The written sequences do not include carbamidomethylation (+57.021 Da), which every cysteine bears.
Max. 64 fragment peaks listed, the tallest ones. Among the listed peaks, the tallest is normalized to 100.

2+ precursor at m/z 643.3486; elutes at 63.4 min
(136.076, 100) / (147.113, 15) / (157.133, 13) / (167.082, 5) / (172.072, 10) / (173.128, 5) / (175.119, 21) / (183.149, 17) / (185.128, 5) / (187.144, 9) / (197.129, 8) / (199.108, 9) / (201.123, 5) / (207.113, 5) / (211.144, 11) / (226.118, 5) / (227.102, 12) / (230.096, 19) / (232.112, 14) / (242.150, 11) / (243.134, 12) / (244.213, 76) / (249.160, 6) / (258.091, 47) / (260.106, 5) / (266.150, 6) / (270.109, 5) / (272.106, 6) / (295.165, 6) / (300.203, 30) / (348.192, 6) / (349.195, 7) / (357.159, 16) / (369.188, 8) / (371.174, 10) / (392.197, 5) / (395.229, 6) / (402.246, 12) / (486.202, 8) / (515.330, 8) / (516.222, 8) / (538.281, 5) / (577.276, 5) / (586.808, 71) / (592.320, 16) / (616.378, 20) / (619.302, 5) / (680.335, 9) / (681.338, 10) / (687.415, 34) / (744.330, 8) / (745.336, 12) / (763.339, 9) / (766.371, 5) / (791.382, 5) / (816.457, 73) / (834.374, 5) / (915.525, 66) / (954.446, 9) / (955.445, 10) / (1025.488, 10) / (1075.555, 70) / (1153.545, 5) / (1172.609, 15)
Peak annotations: [(175.119, "y1 +R"), (402.246, "y4 +GGL"), (515.330, "y5 +I"), (616.378, "y6 +T"), (687.415, "y7 +A"), (816.457, "y8 +E"), (915.525, "y9 +V"), (1075.555, "y10 +C"), (538.281, "y10++"), (1172.609, "y11 +P"), (586.808, "y11++"), (211.144, "b2 +IP"), (371.174, "b3 +C"), (183.149, "a2"), (230.096, "int(PC-CO)"), (232.112, "int(CV-CO)"), (258.091, "int(PC)"), (260.106, "int(CV)"), (357.159, "int(PCV)"), (486.202, "int(PCVE)")]
Peptide call: IPCVEATIGGLR
Confidence in the match: very high, 99%
PTMs: only the fixed ones | Calculated mass: 1284.6860 Da | Share of listed intensity explained: 51% | Neutral mass: 1284.683 Da

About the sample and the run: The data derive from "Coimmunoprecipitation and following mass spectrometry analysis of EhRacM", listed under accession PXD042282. Derived from Entamoeba histolytica HM-1:IMSS. Proteins were proteolysed with trypsin. MS instrument: Orbitrap Fusion Lumos.